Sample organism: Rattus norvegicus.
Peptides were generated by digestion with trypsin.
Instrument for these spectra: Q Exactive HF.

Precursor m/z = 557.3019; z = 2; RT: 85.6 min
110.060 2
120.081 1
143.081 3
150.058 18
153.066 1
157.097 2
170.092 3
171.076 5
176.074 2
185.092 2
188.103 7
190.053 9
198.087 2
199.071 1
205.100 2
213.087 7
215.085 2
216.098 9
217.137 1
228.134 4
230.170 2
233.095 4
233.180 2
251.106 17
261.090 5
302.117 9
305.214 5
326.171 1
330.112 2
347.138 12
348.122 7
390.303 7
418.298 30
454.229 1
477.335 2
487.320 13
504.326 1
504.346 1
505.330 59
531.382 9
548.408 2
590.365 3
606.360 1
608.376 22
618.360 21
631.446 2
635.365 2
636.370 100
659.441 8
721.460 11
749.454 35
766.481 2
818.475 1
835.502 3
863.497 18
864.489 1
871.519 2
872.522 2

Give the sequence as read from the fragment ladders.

Precursor m/z = 557.3019, charge = 2+, neutral mass = 1112.589 Da.

b series, N-terminal residue first, counted from a proton (1.007):
b1 418.298: +417.291 = L/I with the terminal +304.21
b2 505.330: +87.032 = S
b3 636.370: +131.040 = M
b4 749.454: +113.084 = L/I
b5 863.497: +114.043 = N
MH+ minus water minus the last b ion: 232.09 = tentatively M + T, order unknown

Combined: (+304.21)-LSMLN<232.09>. These steps give only the mass of each gap. Any L could be I.

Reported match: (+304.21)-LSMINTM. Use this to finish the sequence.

232.09 Da is TM, whose residues add up to 232.088.
Peptide mass: 1112.589 Da (calculated).

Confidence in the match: 99%
Labelled peaks:
ion	m/z
b3	636.370
b2	505.330
b4	749.454
b1	418.298
a3	608.376
b3-H2O	618.360
y1	150.058
b5	863.497
y2	251.106
b2-H2O	487.320
y3-H2O	347.138
a4	721.460
int(NT)	216.098
y3-NH3	348.122
a1	390.303
int(NT-CO)	188.103
tag ion	305.214
int(IN)	228.134
y2-H2O	233.095
a5	835.502
int(NT-H2O)	198.087
a2	477.335